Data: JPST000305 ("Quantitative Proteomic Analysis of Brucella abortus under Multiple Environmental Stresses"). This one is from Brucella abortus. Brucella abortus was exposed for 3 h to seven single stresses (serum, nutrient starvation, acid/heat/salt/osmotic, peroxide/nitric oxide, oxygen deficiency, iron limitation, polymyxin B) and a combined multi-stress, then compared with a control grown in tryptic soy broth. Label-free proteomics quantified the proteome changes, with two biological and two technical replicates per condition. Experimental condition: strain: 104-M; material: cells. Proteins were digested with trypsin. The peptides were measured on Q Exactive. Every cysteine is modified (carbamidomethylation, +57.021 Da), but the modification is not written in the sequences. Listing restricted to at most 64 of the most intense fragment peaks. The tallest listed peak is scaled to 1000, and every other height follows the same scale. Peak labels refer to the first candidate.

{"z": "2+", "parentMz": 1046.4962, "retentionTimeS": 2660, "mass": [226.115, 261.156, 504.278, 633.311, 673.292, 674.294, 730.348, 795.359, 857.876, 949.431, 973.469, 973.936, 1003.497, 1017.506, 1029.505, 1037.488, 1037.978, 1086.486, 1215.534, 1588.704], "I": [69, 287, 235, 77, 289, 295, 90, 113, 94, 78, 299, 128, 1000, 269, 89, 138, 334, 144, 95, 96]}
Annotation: 261.156 is y2, 504.278 is y5, 633.311 is y6, 673.292 is b6, 949.431 is b8, 1086.486 is b9, 1215.534 is b10, 730.348 is b12 2+, 1588.704 is b13, 857.876 is b15-H2O 2+, 1037.488 is parent-H2O 2+, 1037.978 is parent-NH3 2+
Plausible peptides: {"TREGNDLYHEMIESGVNK": "90%"}
Mods: none; Elemental formula: C87H138N26O32S; Monoisotopic mass: 2090.9691 Da; Matched intensity: 46%; Backbone bonds with an ion: 7 of 17; From protein: ATP synthase subunit beta (atpD, Q57B88); Protein's organism: Brucella abortus; Neutral mass: 2090.978 Da